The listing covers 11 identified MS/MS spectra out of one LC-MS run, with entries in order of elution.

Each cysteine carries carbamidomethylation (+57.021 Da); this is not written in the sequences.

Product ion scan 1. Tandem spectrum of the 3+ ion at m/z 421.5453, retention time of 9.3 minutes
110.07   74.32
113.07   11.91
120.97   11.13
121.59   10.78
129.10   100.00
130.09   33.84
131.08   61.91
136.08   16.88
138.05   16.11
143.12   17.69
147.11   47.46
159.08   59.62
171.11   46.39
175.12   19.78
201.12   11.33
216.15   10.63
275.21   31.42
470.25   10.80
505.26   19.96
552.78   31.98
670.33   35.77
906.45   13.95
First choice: ASPTSSNIDDKK - strong, 90%
Modified residues: none | Share of listed intensity explained: 58% | Order not fixed by the main ion series: A1-S2, P3-T4, S5-I8
Fragment matches:
147.11,y1
275.21,y2
505.26,y4
906.45,y8
552.78,y10(2+)
159.08,b2
129.10,y1-18
130.09,y1-17
131.08,a2

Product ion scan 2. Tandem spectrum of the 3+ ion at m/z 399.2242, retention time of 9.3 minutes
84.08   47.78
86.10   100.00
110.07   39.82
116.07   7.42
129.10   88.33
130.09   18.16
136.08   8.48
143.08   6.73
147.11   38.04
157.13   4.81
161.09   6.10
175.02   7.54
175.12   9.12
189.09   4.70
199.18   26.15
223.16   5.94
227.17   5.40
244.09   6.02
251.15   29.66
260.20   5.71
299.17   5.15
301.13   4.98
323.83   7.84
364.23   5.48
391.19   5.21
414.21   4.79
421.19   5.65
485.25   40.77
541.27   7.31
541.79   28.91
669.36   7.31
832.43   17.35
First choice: ILHYKGEHAK - very strong, 99%
Modified residues: none | Share of listed intensity explained: 88% | Order not fixed by the main ion series: G6-A9
Fragment matches:
147.11,y1
541.27,y5
669.36,y6
832.43,y7
485.25,y8(2+)
323.83,y8(3+)
541.79,y9(2+)
227.17,b2
364.23,b3
129.10,y1-18
130.09,y1-17
199.18,a2
223.16,LH-28 internal
251.15,LH internal
301.13,HY internal
414.21,LHY internal
84.08,immonium K-17
86.10,immonium L/I
110.07,immonium H
136.08,immonium Y

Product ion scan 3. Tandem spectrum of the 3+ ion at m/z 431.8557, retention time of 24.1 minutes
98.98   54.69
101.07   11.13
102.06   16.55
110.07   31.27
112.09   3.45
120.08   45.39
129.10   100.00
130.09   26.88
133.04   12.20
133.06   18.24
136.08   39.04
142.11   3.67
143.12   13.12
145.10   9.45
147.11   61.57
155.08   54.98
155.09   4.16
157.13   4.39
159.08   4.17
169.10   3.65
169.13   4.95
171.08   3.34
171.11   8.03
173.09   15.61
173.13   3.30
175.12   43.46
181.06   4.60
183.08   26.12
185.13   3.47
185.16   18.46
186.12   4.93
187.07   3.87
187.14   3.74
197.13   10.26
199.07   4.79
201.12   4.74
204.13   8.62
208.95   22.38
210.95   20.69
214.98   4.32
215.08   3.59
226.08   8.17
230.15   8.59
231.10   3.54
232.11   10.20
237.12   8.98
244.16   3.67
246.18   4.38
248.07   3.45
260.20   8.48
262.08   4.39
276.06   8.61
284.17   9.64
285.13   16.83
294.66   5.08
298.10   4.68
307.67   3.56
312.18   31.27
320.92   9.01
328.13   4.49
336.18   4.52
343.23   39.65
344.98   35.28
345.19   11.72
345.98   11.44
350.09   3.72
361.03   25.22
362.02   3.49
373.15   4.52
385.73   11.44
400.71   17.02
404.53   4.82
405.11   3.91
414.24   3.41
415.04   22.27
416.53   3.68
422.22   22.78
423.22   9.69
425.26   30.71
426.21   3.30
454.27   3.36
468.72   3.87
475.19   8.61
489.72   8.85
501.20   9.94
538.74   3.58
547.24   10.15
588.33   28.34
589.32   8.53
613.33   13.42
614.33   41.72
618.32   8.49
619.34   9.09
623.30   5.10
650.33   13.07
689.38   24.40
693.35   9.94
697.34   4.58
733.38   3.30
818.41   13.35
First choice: EADCETYLHR - very strong, 99%
Modified residues: only the fixed ones | Share of listed intensity explained: 27% | Order not fixed by the main ion series: E1-A2
Fragment matches:
175.12,y1
312.18,y2
425.26,y3
588.33,y4
294.66,y4(2+)
689.38,y5
345.19,y5(2+)
818.41,y6
489.72,y7(2+)
547.24,y8(2+)
336.18,y5-18(2+)
400.71,y6-18(2+)
538.74,y8-17(2+)
183.08,b2-18
298.10,b3-18
102.06,a1
173.09,a2
405.11,DCE internal
110.07,immonium H
112.09,immonium R-17
133.04,immonium C(cam)
136.08,immonium Y

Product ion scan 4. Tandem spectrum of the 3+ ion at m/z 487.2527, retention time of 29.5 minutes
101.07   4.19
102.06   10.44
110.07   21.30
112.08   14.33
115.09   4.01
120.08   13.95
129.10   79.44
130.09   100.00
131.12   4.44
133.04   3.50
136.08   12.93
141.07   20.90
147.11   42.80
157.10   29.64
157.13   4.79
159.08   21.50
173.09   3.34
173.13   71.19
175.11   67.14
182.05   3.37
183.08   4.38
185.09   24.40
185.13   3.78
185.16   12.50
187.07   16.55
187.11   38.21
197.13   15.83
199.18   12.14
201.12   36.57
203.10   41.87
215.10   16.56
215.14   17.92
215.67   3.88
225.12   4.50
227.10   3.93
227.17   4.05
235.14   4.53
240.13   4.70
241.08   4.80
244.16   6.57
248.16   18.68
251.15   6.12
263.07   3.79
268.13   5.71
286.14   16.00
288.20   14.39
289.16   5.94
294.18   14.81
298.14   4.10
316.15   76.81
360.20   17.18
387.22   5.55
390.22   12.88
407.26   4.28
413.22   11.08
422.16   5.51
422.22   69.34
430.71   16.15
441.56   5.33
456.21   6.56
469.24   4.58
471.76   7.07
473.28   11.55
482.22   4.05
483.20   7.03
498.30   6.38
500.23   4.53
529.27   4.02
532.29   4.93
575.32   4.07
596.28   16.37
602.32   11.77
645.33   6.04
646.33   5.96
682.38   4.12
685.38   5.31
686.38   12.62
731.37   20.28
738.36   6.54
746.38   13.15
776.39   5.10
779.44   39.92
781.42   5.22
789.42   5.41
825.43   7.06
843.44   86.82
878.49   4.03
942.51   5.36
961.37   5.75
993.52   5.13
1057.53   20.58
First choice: TTTVDVPTM(ox)HITK - very strong, 99%
Modified residues: oxidation on M9 | Share of listed intensity explained: 55% | Order not fixed by the main ion series: T3-V4, H10-I11
Fragment matches:
147.11,y1
248.16,y2
498.30,y4
645.33,y5
746.38,y6
843.44,y7
422.22,y7(2+)
942.51,y8
471.76,y8(2+)
1057.53,y9
529.27,y9(2+)
203.10,b2
129.10,y1-18
130.09,y1-17
682.38,y6-64
779.44,y7-64
825.43,y7-18
390.22,y7-64(2+)
413.22,y7-18(2+)
185.09,b2-18
286.14,b3-18
500.23,b5-18
175.11,a2
298.14,TVD-18 internal
316.15,TVD internal
483.20,PTM(ox)H internal
596.28,PTM(ox)HI internal
110.07,immonium H

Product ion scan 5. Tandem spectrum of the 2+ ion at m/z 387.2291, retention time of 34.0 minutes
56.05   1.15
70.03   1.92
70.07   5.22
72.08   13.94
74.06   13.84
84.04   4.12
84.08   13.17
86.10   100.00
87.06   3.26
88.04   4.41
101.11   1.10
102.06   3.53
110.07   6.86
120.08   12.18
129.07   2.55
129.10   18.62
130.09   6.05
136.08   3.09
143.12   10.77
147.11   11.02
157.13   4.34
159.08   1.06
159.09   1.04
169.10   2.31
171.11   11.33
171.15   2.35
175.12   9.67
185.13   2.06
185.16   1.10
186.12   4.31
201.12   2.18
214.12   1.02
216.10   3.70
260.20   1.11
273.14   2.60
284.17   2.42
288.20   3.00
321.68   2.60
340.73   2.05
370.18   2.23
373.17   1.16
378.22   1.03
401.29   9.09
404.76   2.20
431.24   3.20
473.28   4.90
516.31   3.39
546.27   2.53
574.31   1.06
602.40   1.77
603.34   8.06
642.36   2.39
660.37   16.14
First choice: LGSDIIR - very strong, 99%
Modified residues: none | Share of listed intensity explained: 51% | Order not fixed by the main ion series: none
Fragment matches:
175.12,y1
288.20,y2
401.29,y3
516.31,y4
603.34,y5
660.37,y6
171.11,b2
373.17,b4
642.36,y6-18
321.68,y6-18(2+)
143.12,a2
378.22,precursor-18(2+)
86.10,immonium L/I
88.04,immonium D

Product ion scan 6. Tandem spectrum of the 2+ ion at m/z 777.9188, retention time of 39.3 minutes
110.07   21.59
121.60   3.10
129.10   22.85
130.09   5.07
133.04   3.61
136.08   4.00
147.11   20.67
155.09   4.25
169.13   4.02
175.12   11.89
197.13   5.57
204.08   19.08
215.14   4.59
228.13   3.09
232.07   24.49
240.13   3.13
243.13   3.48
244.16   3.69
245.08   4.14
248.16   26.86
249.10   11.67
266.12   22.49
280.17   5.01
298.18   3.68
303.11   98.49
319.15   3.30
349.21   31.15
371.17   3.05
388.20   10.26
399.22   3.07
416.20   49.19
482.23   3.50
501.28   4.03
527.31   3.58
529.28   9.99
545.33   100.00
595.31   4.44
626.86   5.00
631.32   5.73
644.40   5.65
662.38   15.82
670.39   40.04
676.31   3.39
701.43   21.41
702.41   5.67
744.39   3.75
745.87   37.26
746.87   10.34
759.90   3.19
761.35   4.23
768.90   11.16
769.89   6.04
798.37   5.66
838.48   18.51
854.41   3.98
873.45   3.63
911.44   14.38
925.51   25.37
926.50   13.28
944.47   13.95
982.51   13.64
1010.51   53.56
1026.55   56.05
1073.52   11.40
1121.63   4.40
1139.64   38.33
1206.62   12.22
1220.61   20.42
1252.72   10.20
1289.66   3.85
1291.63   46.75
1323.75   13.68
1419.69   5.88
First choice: CAALLTSHGVPVTTK - very strong, 99%
Modified residues: only the fixed ones | Share of listed intensity explained: 68% | Order not fixed by the main ion series: C1-A2, P11-V12
Fragment matches:
147.11,y1
248.16,y2
349.21,y3
545.33,y5
644.40,y6
838.48,y8
925.51,y9
1026.55,y10
1139.64,y11
1252.72,y12
626.86,y12(2+)
1323.75,y13
662.38,y13(2+)
232.07,b2
303.11,b3
416.20,b4
529.28,b5
854.41,b8
911.44,b9
1010.51,b10
1206.62,b12
129.10,y1-18
130.09,y1-17
527.31,y5-18
1121.63,y11-18
1289.66,b13-18
133.04,a1
204.08,a2
388.20,a4
501.28,a5
982.51,a10
169.13,VP-28 internal
197.13,VP internal
215.14,LT internal
280.17,PVT-18 internal
298.18,PVT internal
399.22,PVTT internal
110.07,immonium H
Looks chimeric with: HQAFEAELAANAER, charge 2, m/z 778.88; its peaks: y1 175.12, b2 266.12, y6 631.32, y7 744.39, y8 873.45, y9 944.47, y10 1073.52, y12 1291.63, y13 1419.69

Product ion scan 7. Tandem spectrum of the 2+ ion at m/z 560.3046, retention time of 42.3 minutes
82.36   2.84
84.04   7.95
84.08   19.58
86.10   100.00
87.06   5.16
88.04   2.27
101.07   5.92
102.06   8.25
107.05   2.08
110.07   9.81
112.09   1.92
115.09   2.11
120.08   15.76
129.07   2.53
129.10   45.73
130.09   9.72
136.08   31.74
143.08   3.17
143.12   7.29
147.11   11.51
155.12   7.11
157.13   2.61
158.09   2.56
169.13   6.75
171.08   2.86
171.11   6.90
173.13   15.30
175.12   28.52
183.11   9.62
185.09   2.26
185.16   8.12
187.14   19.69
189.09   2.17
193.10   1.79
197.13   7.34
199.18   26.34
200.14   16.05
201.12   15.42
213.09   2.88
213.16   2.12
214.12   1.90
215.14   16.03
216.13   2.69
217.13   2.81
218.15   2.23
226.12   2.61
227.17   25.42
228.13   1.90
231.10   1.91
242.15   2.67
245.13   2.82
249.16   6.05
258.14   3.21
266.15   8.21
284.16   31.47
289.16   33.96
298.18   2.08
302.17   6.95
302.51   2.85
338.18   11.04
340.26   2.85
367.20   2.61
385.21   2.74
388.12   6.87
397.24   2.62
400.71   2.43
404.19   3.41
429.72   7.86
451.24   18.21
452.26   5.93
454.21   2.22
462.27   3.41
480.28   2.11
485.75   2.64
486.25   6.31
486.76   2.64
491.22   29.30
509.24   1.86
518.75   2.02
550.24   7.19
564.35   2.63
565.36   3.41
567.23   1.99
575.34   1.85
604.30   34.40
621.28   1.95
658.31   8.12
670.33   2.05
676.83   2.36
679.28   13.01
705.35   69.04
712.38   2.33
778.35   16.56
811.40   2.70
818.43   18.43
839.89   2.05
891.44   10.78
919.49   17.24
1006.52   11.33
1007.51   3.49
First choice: LSTLTLSDNR - very strong, 99%
Modified residues: none | Share of listed intensity explained: 51% | Order not fixed by the main ion series: none
Fragment matches:
175.12,y1
289.16,y2
404.19,y3
491.22,y4
604.30,y5
705.35,y6
818.43,y7
919.49,y8
1006.52,y9
201.12,b2
302.17,b3
158.09,y1-17
400.71,y7-18(2+)
451.24,y8-18(2+)
183.11,b2-18
284.16,b3-18
397.24,b4-18
173.13,a2
171.08,ST-18 internal
187.14,TL-28 internal
189.09,ST internal
197.13,TL-18 internal
215.14,TL internal
86.10,immonium L/I
87.06,immonium N
88.04,immonium D
112.09,immonium R-17

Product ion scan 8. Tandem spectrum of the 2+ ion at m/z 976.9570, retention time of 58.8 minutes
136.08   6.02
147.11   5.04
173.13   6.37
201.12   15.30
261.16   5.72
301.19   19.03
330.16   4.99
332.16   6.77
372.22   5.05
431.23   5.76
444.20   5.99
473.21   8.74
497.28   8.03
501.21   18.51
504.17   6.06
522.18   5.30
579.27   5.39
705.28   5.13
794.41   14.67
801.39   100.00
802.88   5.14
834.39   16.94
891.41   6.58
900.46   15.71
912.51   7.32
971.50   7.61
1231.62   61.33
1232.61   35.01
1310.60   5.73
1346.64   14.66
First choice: SLENYDPYAVPATCAPGK - very strong, 99%
Modified residues: only the fixed ones | Share of listed intensity explained: 70% | Order not fixed by the main ion series: S1-L2, P7-Y8, P11-C14, P16-G17
Fragment matches:
147.11,y1
301.19,y3
372.22,y4
801.39,y8
900.46,y9
971.50,y10
1231.62,y12
1346.64,y13
201.12,b2
330.16,b3
444.20,b4
705.28,b6-17
173.13,a2
431.23,PYAV internal
501.21,PATCA internal
522.18,ENYD internal
136.08,immonium Y

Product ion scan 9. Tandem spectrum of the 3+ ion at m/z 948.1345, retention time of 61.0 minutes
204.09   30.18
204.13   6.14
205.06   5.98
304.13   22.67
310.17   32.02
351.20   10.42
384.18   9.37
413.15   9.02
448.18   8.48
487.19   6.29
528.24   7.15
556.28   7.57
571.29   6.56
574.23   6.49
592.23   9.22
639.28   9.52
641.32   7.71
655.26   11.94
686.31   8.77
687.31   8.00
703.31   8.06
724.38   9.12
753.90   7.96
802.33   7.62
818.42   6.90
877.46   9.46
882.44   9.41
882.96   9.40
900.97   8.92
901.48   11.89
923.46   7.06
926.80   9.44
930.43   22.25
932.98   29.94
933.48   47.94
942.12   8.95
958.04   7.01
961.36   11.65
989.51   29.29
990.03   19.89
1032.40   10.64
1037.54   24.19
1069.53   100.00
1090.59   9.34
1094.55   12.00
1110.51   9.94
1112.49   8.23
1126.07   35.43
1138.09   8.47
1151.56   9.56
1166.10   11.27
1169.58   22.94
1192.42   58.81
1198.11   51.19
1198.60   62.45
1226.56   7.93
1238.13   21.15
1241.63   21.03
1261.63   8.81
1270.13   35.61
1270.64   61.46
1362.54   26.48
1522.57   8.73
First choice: VGM(ox)GSGSICITQEVM(ox)AVGRPQATAVYK - very strong, 99%
Modified residues: oxidation on M3 and oxidation on M15 | Share of listed intensity explained: 57% | Order not fixed by the main ion series: V1-M3, V14-V17, G18-R19, P20-V25, Y26-K27
Fragment matches:
310.17,y2
877.46,y8
1090.59,y10
753.90,y14(2+)
818.42,y15(2+)
882.44,y16(2+)
932.98,y17(2+)
989.51,y18(2+)
1069.53,y19(2+)
1126.07,y20(2+)
1169.58,y21(2+)
1198.11,y22(2+)
1241.63,y23(2+)
1270.13,y24(2+)
304.13,b3
448.18,b5
592.23,b7
900.97,y17-64(2+)
1037.54,y19-64(2+)
1166.10,y22-64(2+)
1238.13,y24-64(2+)
1261.63,y24-17(2+)
384.18,b5-64
487.19,b6-18
528.24,b7-64
574.23,b7-18
641.32,b8-64
687.31,b8-18
926.80,precursor-64(3+)
942.12,precursor-18(3+)
205.06,GM(ox) internal
901.48,y17-64(2+) isotope
933.48,y17(2+) isotope

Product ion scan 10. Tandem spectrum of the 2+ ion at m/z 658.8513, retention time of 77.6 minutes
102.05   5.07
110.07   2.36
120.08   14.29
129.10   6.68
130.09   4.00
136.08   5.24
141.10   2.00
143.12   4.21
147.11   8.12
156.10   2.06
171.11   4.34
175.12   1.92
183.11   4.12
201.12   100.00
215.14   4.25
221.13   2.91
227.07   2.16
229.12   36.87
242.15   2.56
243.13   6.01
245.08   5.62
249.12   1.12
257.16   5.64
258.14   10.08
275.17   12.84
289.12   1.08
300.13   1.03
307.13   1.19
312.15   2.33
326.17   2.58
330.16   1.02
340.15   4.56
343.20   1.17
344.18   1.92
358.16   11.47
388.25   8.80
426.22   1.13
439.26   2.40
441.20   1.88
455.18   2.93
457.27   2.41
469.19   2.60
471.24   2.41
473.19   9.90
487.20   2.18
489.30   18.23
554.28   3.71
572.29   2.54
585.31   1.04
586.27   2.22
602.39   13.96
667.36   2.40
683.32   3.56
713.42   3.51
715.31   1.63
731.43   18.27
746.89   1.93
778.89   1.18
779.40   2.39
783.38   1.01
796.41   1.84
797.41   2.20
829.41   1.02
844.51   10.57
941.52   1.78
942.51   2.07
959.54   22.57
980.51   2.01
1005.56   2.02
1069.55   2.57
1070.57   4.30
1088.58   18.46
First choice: DLEDLELTIQK - very strong, 99%
Modified residues: none | Share of listed intensity explained: 81% | Order not fixed by the main ion series: D1-L2
Fragment matches:
147.11,y1
275.17,y2
388.25,y3
489.30,y4
602.39,y5
731.43,y6
844.51,y7
959.54,y8
1088.58,y9
229.12,b2
358.16,b3
473.19,b4
586.27,b5
715.31,b6
129.10,y1-18
130.09,y1-17
257.16,y2-18
258.14,y2-17
713.42,y6-18
941.52,y8-18
942.51,y8-17
1070.57,y9-18
340.15,b3-18
455.18,b4-18
201.12,a2
330.16,a3
215.14,LT internal
227.07,ED-18 internal
242.15,IQ internal
243.13,LE internal
245.08,ED internal
326.17,ELT-18 internal
343.20,TIQ internal
344.18,ELT internal
457.27,LELT internal
471.24,LEDL internal
487.20,EDLE internal
102.05,immonium E

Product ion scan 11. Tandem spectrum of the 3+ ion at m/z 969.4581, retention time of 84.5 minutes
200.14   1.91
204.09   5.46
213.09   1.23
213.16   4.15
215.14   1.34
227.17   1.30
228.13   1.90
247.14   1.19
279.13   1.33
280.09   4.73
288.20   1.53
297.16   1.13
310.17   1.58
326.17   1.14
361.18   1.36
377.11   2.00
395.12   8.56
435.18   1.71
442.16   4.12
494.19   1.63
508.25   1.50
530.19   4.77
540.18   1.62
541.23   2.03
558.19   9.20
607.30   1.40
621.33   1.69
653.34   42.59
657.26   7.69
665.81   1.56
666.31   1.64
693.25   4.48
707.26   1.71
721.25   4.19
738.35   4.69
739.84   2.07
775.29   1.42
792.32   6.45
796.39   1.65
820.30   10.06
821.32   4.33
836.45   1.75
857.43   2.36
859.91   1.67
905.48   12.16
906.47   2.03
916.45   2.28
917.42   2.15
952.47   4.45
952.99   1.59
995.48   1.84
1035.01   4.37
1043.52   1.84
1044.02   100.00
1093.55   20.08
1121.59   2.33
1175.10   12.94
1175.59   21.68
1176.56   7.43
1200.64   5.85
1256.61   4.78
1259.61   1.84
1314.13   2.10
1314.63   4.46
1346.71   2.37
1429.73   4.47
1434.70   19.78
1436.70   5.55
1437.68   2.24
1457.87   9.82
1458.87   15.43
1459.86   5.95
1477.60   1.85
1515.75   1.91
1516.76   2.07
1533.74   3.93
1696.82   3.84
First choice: HFDFCPIDETQSPAENLGQVIFGER - strong, 90%
Modified residues: only the fixed ones | Share of listed intensity explained: 7% | Order not fixed by the main ion series: H1-C5, P6-I7, D8-Q11, P13-L17, G18-V20, G23-R25
Fragment matches:
361.18,y3
508.25,y4
621.33,y5
905.48,y8
1429.73,y13
1516.76,y14
995.48,y18(2+)
707.26,b5
1477.60,b12
1043.52,y19-17(2+)

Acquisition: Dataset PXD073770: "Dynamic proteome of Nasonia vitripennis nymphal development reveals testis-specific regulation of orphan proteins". Material from Nasonia vitripennis was analysed. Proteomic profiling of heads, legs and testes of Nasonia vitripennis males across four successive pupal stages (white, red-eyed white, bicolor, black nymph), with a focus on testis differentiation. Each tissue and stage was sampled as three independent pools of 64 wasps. Tissues crushed in liquid nitrogen, lysed in PBS with 0.1% SDS and protease inhibitors; 15 µg short-run SDS-PAGE, single band in-gel reduced, alkylated, trypsin-digested; label-free nanoLC-MS/MS on Q Exactive HF. Protein digestion was performed with trypsin. The instrument in this experiment was Q Exactive HF.